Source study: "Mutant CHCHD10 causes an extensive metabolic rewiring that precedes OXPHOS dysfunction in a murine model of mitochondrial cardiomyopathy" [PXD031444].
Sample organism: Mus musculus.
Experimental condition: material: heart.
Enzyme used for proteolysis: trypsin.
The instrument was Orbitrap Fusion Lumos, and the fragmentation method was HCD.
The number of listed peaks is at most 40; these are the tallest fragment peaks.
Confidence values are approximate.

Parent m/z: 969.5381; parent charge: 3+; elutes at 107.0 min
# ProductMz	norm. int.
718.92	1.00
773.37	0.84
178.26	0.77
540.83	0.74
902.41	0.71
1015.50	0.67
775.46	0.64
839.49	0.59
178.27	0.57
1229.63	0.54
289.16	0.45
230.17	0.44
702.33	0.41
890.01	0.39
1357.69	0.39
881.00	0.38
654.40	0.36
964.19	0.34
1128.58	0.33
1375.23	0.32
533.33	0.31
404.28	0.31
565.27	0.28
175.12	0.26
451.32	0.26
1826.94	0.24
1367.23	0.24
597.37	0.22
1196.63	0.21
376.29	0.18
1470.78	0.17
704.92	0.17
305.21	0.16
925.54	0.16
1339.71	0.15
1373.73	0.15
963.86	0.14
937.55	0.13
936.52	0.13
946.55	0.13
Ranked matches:
- (tmtpro)-VEK(tmtpro)DLNELQTLIEAHFENR, probability 0.99
PTMs: a TMTpro tag on the N-terminus and a TMTpro tag on K3
Calculated monoisotopic mass: 2905.5795 Da
Precursor error: +4.5 ppm
Cleavages seen: 16 of 18
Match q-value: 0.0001
Protein: Troponin T, cardiac muscle (Tnnt2, P50752)
Position in protein: 108-126
Observed mass: 2905.592 Da
Stretches of unproven order: K3-D4, F16-E17
Annotated peaks: y1 at 175.12 | y2 at 289.16 | cleaved tag at 305.21 | a1 at 376.29 | b1 at 404.28 | b2 at 533.33 | b4^2+ at 540.83 | y4 at 565.27 | b5^2+ at 597.37 | b6^2+ at 654.40 | y5 at 702.33 | b7^2+ at 718.92 | y6 at 773.37 | b8^2+ at 775.46 | b9^2+ at 839.49 | b10-H2O^2+ at 881.00 | b10^2+ at 890.01 | y7 at 902.41 | b11-H2O^2+ at 937.55 | b11^2+ at 946.55 | prec-NH3^3+ at 963.86 | prec-NH3^3+ iso1 at 964.19 | y8 at 1015.50 | y9 at 1128.58 | y10 at 1229.63 | y11 at 1357.69 | y12 at 1470.78 | y15 at 1826.94